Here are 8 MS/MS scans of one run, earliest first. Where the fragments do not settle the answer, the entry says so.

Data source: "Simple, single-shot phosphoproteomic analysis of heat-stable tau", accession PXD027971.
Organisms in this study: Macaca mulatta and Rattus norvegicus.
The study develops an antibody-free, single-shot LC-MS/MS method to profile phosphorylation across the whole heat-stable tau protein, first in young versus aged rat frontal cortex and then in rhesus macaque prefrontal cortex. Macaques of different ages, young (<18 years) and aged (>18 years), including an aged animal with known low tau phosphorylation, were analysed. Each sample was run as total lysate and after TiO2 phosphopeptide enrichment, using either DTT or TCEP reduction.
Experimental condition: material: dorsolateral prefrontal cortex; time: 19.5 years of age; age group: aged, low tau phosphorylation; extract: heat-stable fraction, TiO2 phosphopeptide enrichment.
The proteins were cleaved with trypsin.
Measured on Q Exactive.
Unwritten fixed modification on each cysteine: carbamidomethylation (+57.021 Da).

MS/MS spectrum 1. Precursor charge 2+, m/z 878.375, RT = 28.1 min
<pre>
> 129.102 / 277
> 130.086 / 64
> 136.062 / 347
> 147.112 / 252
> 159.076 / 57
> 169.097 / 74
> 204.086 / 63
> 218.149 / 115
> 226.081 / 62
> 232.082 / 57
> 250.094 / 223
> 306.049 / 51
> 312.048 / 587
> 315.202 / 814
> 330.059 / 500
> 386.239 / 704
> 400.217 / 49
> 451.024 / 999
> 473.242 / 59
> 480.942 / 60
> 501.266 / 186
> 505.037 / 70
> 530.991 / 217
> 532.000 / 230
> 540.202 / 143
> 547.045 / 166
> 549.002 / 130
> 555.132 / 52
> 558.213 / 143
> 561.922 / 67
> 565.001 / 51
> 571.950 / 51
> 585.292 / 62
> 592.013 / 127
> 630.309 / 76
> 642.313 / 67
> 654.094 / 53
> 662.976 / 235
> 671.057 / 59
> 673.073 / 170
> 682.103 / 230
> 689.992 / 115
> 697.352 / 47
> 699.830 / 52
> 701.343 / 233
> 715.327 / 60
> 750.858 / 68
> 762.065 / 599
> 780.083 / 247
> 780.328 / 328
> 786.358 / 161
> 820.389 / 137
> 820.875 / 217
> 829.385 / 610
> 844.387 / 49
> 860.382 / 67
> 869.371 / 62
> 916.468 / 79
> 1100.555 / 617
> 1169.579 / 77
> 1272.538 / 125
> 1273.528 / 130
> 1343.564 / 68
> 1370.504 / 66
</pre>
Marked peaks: 129.102 is y1-H2O, 130.086 is y1-NH3, 147.112 is y1, 159.076 is b2, 218.149 is y2, 315.202 is y3, 386.239 is y4, 400.217 is internal-PSSK, 501.266 is y5, 558.213 is b6-H3PO4, 585.292 is y12-H3PO4^2, 630.309 is y6, 642.313 is y13-H3PO4^2, 699.830 is y14-H3PO4^2, 701.343 is y7, 829.385 is prec-H3PO4^2, 869.371 is prec-H2O^2, 916.468 is y9, 1100.555 is y11, 1169.579 is y12-H3PO4, 1272.538 is b13-H3PO4, 1343.564 is b14-H3PO4, 1370.504 is b13
Potential peptides:
* ASTDNS[Phospho]PSSKAEDAPAK [99%]
Explained intensity: 40%; Cleavages seen: 10 of 16

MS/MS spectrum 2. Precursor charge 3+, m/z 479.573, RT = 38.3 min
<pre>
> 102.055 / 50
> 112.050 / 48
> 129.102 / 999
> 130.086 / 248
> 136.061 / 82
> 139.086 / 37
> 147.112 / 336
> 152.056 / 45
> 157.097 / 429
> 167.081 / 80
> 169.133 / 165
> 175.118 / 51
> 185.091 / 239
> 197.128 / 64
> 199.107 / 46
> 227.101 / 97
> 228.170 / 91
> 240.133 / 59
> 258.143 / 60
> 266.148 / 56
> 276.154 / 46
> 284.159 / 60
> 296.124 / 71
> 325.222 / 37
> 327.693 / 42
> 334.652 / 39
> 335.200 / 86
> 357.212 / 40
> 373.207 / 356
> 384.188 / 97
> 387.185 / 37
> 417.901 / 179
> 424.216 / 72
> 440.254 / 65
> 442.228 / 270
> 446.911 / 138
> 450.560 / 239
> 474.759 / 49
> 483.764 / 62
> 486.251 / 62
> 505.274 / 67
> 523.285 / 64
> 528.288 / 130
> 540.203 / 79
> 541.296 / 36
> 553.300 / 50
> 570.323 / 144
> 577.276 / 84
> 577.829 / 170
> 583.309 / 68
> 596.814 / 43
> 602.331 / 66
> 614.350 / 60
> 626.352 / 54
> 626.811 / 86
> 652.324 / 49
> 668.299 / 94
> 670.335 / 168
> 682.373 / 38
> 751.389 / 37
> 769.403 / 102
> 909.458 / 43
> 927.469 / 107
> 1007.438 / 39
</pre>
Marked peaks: 102.055 is immonium E, 129.102 is y1-H2O, 130.086 is y1-NH3, 147.112 is y1, 157.097 is a2, 167.081 is b2-H2O, 169.133 is internal-PV-CO, 185.091 is b2, 197.128 is internal-PV, 199.107 is internal-PE-CO, 227.101 is internal-PE, 228.170 is internal-VK, 258.143 is y2-H2O, 266.148 is b3-H2O, 276.154 is y2, 284.159 is b3, 325.222 is internal-PVK, 334.652 is y5^2, 335.200 is y6-H3PO4^2, 357.212 is internal-VKE, 373.207 is y3, 384.188 is y6^2, 387.185 is internal-KEE, 442.228 is y4-H3PO4, 446.911 is prec-H3PO4^3, 450.560 is y11^3, 483.764 is b9-H3PO4^2, 486.251 is internal-VKEE, 523.285 is b5-H2O, 528.288 is y9-H3PO4^2, 540.203 is y4, 541.296 is b5, 570.323 is y5-H3PO4, 577.276 is y9^2, 583.309 is internal-PVKEE, 596.814 is b11-H3PO4^2, 626.352 is y11-H3PO4^2, 626.811 is y10^2, 652.324 is b6-H2O, 668.299 is y5, 670.335 is b6, 682.373 is internal-PVKEEV, 751.389 is b7-H2O, 769.403 is b7, 927.469 is y8-H3PO4, 1007.438 is y8-H2O
Potential peptides:
* SPVKEEVKS[Phospho]PEK [99%]
Explained intensity: 83%; Cleavages seen: 10 of 11

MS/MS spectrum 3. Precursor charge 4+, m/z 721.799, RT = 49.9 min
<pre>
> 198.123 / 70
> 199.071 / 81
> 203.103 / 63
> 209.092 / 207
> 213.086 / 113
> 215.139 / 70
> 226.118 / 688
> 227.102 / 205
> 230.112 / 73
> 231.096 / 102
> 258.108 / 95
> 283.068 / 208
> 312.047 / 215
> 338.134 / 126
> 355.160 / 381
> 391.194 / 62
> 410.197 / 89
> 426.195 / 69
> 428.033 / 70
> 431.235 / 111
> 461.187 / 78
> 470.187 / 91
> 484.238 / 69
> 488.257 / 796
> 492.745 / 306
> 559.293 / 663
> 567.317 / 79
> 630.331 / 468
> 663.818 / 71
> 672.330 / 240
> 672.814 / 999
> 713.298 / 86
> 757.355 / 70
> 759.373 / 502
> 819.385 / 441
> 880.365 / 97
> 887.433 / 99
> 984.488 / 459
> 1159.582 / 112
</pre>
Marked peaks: 198.123 is internal-PQ-CO, 203.103 is internal-TE-CO, 213.086 is internal-PD, 226.118 is internal-PQ, 227.102 is b2-H2O, 230.112 is internal-QE-CO, 231.096 is internal-TE, 258.108 is internal-QE, 355.160 is internal-EPQ, 426.195 is internal-AEPQ, 431.235 is y4, 461.187 is b4, 470.187 is internal-PDQE, 488.257 is y5, 492.745 is y10^2, 559.293 is y6, 630.331 is y7, 759.373 is y8, 887.433 is y9, 984.488 is y10
Potential peptides:
* [Acetyl]-TTESGSDS[Phospho]ESKPDQEAEPQEAAGAQGR [25%]
* [Acetyl]-TTESGS[Phospho]DSESKPDQEAEPQEAAGAQGR [25%]
* [Acetyl]-TTESGSDSES[Phospho]KPDQEAEPQEAAGAQGR [25%]
* [Acetyl]-TTES[Phospho]GSDSESKPDQEAEPQEAAGAQGR [5%]
The peaks do not settle the modification site.

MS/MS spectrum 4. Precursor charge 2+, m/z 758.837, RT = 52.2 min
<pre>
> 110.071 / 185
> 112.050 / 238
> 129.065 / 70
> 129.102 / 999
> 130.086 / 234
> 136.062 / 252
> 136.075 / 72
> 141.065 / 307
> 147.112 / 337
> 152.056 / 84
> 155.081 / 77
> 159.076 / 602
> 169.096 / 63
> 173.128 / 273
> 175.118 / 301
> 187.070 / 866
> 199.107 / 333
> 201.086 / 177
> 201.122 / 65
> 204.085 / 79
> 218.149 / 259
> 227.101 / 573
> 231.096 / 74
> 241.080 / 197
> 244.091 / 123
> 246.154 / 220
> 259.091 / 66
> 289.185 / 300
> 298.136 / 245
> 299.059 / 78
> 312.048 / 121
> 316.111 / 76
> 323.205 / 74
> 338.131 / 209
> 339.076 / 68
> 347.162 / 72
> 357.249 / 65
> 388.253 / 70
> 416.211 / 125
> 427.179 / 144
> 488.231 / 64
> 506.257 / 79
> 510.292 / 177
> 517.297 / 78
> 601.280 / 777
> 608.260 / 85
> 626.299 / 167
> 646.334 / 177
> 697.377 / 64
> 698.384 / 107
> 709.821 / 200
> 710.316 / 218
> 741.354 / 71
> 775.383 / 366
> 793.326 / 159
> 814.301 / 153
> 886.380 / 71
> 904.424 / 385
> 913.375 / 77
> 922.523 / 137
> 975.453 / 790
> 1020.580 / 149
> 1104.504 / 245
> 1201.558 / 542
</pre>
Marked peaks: 129.102 is y1-H2O, 130.086 is y1-NH3, 147.112 is y1, 159.076 is a2, 187.070 is b2, 199.107 is internal-EP-CO, 201.086 is internal-EA, 201.122 is y2-NH3, 218.149 is y2, 227.101 is internal-EP, 231.096 is internal-EE-CO, 241.080 is internal-EE-H2O, 259.091 is internal-EE, 289.185 is y3, 298.136 is internal-PEA, 316.111 is b3, 388.253 is y4, 427.179 is internal-EPEA, 488.231 is y9^2, 517.297 is y5, 601.280 is y11^2, 646.334 is y6, 775.383 is y7, 904.424 is y8, 975.453 is y9, 1104.504 is y10, 1201.558 is y11
Potential peptides:
* GEEPEAEEEEVAAK [99%]
Explained intensity: 64%; Cleavages seen: 12 of 13

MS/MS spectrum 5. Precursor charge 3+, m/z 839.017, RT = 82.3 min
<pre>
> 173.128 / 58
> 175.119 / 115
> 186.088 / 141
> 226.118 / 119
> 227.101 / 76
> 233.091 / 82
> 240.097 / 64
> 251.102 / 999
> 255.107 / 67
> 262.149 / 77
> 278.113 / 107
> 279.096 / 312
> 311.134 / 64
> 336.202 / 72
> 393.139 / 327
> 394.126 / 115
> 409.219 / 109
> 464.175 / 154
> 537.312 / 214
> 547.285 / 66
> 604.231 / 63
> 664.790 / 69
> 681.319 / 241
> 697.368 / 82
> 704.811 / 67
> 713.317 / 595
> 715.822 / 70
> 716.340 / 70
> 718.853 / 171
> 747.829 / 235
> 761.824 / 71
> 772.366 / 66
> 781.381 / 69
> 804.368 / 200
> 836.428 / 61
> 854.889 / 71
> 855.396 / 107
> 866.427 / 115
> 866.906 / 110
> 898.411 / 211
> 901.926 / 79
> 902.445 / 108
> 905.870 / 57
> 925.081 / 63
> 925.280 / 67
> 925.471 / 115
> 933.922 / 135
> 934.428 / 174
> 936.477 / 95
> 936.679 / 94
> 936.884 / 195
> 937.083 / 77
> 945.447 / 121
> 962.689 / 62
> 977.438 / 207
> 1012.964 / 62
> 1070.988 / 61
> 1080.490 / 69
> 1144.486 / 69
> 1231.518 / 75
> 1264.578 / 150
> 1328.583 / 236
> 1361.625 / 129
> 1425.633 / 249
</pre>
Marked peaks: 175.119 is y1, 186.088 is internal-NA, 251.102 is a2, 262.149 is y2, 278.113 is internal-YN, 279.096 is b2, 393.139 is b3, 409.219 is y3, 464.175 is b4, 537.312 is y4, 604.231 is b6-H2O, 664.790 is y11^2, 681.319 is y12-CH4SO^2, 704.811 is y12-NH3^2, 713.317 is y12^2, 747.829 is y13-H3PO4^2, 781.381 is y6, 804.368 is y14-H3PO4^2, 854.889 is y15-H3PO4^2, 855.396 is y15-H3PO4^2+i, 898.411 is y16-H3PO4^2, 933.922 is y17-H3PO4^2, 934.428 is y17-H3PO4^2+i, 977.438 is y18-H3PO4^2, 1012.964 is y19-H3PO4^2, 1080.490 is y9-CH4SO, 1144.486 is y9, 1231.518 is y10, 1264.578 is y11-CH4SO, 1328.583 is y11, 1361.625 is y12-CH4SO, 1425.633 is y12
Potential peptides:
* DYNASASTIS[Phospho]PPSSM[Oxidation]EEDKFSR [99%]
Explained intensity: 68%; Cleavages seen: 12 of 21

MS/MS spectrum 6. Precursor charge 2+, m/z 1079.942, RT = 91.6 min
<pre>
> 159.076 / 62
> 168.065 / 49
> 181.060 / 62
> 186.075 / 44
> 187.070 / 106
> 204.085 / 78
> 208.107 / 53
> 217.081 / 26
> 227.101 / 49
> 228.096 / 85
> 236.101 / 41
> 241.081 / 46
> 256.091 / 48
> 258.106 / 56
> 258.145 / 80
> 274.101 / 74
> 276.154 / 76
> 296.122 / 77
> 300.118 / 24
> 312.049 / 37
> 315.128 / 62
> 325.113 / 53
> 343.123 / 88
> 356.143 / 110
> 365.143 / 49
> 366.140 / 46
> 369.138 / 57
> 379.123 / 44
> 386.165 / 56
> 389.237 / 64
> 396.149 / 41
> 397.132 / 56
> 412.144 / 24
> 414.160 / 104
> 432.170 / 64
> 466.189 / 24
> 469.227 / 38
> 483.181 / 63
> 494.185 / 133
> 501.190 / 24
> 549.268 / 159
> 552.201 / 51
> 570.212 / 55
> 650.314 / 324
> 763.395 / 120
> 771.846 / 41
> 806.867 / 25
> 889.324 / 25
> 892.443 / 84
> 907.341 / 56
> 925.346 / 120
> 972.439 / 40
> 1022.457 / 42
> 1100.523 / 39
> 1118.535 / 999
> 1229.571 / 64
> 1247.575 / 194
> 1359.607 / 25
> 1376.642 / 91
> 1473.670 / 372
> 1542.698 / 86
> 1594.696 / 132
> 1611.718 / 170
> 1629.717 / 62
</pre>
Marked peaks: 159.076 is a2, 187.070 is b2, 217.081 is internal-ES, 227.101 is internal-PE, 256.091 is b3-H2O, 258.145 is y2-H2O, 274.101 is b3, 276.154 is y2, 343.123 is b4-H2O, 356.143 is internal-PEE, 389.237 is y3, 414.160 is b5-H2O, 432.170 is b5, 469.227 is internal-PEEI, 501.190 is b6-H2O, 549.268 is y4, 650.314 is y5, 763.395 is y6, 771.846 is y13-H3PO4^2, 892.443 is y7, 1100.523 is y9-H2O, 1118.535 is y9, 1229.571 is y10-H2O, 1247.575 is y10, 1473.670 is y12, 1542.698 is y13-H3PO4, 1629.717 is y14-H3PO4
Potential peptides:
* GESSASS[Phospho]PEEPEEITCLEK [98%]
Explained intensity: 62%; Cleavages seen: 12 of 18

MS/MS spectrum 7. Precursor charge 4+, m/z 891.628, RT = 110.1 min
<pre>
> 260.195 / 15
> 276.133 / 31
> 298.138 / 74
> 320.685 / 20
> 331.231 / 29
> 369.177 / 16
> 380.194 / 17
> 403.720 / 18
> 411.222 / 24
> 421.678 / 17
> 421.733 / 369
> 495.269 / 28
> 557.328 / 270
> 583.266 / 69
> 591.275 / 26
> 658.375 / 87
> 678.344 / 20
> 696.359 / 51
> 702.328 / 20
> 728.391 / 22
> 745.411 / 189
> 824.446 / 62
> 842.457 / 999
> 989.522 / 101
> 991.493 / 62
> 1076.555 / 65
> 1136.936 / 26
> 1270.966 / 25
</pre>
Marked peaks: 260.195 is y2, 276.133 is b3, 298.138 is internal-PEA, 320.685 is y6-H2O^2, 331.231 is y3, 411.222 is internal-PEAI, 421.733 is y8^2, 495.269 is y9^2, 557.328 is y5, 583.266 is internal-PSTPEA, 591.275 is b6, 658.375 is y6, 745.411 is y7, 824.446 is y8-H2O, 842.457 is y8, 989.522 is y9, 1076.555 is y10
Potential peptides:
* GFADSLEQTNHEKDSES[Phospho]SNDDTSFPSTPEAIK [25%]
* GFADSLEQTNHEKDS[Phospho]ESSNDDTSFPSTPEAIK [25%]
* GFADSLEQTNHEKDSESS[Phospho]NDDTSFPSTPEAIK [25%]
* GFADSLEQT[Phospho]NHEKDSESSNDDTSFPSTPEAIK [10%]
The peaks do not settle the modification site.

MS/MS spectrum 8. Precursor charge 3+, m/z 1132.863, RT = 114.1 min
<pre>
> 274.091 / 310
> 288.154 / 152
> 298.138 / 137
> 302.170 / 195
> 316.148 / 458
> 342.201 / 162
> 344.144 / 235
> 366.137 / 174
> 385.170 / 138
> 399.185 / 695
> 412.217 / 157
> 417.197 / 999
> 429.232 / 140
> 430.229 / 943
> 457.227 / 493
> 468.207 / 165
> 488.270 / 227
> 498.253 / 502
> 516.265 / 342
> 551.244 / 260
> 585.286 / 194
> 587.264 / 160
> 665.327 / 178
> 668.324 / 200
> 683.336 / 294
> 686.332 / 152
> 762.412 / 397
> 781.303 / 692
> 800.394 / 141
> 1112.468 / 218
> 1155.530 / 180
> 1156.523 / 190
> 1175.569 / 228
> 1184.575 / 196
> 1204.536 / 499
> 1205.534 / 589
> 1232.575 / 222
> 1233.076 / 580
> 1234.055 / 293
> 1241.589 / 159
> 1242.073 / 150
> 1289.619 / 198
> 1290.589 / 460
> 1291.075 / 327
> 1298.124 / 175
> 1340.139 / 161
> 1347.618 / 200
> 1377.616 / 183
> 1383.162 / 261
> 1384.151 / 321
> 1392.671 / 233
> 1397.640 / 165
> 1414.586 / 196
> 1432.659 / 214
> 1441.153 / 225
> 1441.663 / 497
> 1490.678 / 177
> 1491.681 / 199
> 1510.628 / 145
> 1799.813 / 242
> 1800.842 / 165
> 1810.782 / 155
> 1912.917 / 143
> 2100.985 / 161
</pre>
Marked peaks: 288.154 is internal-VST, 302.170 is b3, 316.148 is y3-NH3, 342.201 is internal-ELV, 399.185 is b4-H2O, 412.217 is y4-H2O, 417.197 is b4, 429.232 is internal-ELVS, 430.229 is y4, 488.270 is a5, 498.253 is b5-H2O, 516.265 is b5, 585.286 is b6-H2O, 683.336 is y7-H3PO4, 686.332 is b7-H2O, 781.303 is y7, 1184.575 is b24-H2O^2, 1204.536 is y23^2, 1233.076 is y24^2, 1241.589 is y25-H3PO4^2, 1290.589 is y25^2, 1298.124 is y26-H3PO4^2, 1397.640 is y27^2, 1432.659 is y28-NH3^2, 1441.153 is y28^2, 1441.663 is y28^2+i, 1490.678 is y29^2, 1510.628 is y14, 1810.782 is y17
Potential peptides:
* TVTDVSTIDGNAAELVSGRPVSDTTEPSS[Phospho]PEGK [80%]
* TVTDVSTIDGNAAELVSGRPVSDTTEPS[Phospho]SPEGK [10%]
The peaks do not settle the modification site.